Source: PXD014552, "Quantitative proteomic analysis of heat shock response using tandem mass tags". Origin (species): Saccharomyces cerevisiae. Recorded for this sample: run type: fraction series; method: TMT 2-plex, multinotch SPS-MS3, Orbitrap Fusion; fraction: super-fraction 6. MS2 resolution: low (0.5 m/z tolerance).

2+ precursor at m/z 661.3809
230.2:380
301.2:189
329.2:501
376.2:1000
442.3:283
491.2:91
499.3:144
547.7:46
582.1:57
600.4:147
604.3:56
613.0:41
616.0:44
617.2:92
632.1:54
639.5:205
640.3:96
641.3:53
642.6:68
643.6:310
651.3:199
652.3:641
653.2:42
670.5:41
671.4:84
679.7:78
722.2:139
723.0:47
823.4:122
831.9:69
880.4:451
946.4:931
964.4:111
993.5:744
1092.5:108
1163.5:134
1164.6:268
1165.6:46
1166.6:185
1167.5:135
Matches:
* (tmt)-VLGTAC(cam)DK(tmt) (0.99)
Modified residues: a TMT 6/10/11-plex tag on the N-terminus, carbamidomethylation on C6 and a TMT 6/10/11-plex tag on K8; Molecular formula: C51[13C]8H102N12[15N]2O17S; Theoretical neutral mass: 1320.7477 Da; Error: -0.4 ppm; Share of listed intensity explained: 68%; Source protein: Heat shock protein homolog SSE1 (SSE1, P32589); Residues: 223-230; Species: Saccharomyces cerevisiae; Measured neutral mass: 1320.747 Da; Residues whose order the peaks leave open: none
Assignments: {"301.2": "a1", "329.2": "b1", "376.2": "y1", "442.3": "b2", "491.2": "y2", "499.3": "b3", "600.4": "b4", "651.3": "y3", "652.3": "p-18^2+", "671.4": "b5", "722.2": "y4", "723.0": "y4 iso1", "823.4": "y5", "880.4": "y6", "946.4": "b7", "993.5": "y7"}